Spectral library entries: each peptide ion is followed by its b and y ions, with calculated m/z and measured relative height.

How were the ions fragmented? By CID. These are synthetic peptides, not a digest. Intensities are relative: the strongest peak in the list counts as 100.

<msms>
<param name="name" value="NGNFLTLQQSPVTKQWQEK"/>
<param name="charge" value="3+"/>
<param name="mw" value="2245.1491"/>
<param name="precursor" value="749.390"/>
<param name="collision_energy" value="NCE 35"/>
<mz_array>276.155 286.115 404.214 423.727 433.183 474.251 546.267 572.311 590.293 615.828 647.315 679.857 718.352 760.399 800.428 828.939 846.447 850.952 888.457 907.494 921.979 947.495 981.028 986.008 1016.516 1038.050 1046.563 1050.529 1066.560 1103.548 1143.616 1200.601 1230.648 1299.669 1358.706 1528.812</mz_array>
<intensity_array>1 6 1 1 12 3 5 17 2 15 3 17 4 1 35 2 1 100 2 85 1 1 70 3 2 16 1 5 3 2 2 1 1 1 1 1</intensity_array>
<ion>"y2" "b3" "y3" "y6^2" "b4" "y7^2" "b5" "y9^2" "y4" "y10^2" "b6" "y11^2" "y5" "b7" "y13^2" "b15^2" "y6" "y14^2" "b8" "y15^2" "b16^2" "y7" "y16^2" "b17^2" "b9" "y17^2" "y8" "b18^2" "y18^2" "b10" "y9" "b11" "y10" "b12" "y11" "b14"</ion>
</msms>

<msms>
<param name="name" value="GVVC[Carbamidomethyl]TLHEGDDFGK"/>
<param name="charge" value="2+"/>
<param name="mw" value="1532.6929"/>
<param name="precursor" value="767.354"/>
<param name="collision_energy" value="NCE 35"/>
<mz_array>256.166 351.203 416.196 448.718 452.693 466.230 509.235 517.244 559.759 581.257 592.256 630.328 638.278 639.775 665.790 689.309 694.301 738.843 896.429 904.380 953.451 1017.464 1068.478 1118.511 1183.505 1278.542 1330.573 1377.610 1387.595</mz_array>
<intensity_array>3 54 2 2 4 35 2 4 3 7 1 11 40 65 1 94 1 3 35 100 6 38 45 39 84 30 27 7 14</intensity_array>
<ion>"b3" "y3" "b4" "b8^2" "y8^2" "y4" "y9^2" "b5" "y10^2" "y5" "b11^2" "b6" "y6" "y11^2" "b12^2" "y12^2" "b13^2" "y13^2" "b8" "y8" "b9" "y9" "b10" "y10" "b11" "y11" "b12" "y12" "b13"</ion>
</msms>

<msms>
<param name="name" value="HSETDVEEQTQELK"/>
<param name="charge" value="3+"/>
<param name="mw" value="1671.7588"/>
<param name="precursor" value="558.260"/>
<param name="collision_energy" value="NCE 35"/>
<mz_array>195.123 225.098 259.153 260.197 285.611 309.676 335.146 354.141 373.706 389.239 399.667 438.227 455.188 464.188 502.748 517.298 528.217 552.283 570.215 578.741 609.796 618.346 642.771 660.320 669.284 707.292 724.841 746.404 763.834 768.357 798.326 875.447 927.369 1004.490 1055.428 1156.475 1218.585 1284.534</mz_array>
<intensity_array>1 1 15 21 1 2 19 1 10 28 51 23 12 69 26 39 21 20 70 69 2 53 26 2 100 67 1 46 83 2 81 35 17 6 5 1 1 1</intensity_array>
<ion>"y3^2" "b2" "y4^2" "y2" "b5^2" "y5^2" "b6^2" "b3" "y6^2" "y3" "b7^2" "y7^2" "b4" "b8^2" "y8^2" "y4" "b9^2" "y9^2" "b5" "b10^2" "y10^2" "y5" "b11^2" "y11^2" "b6" "b12^2" "y12^2" "y6" "b13^2" "y13^2" "b7" "y7" "b8" "y8" "b9" "b10" "y10" "b11"</ion>
</msms>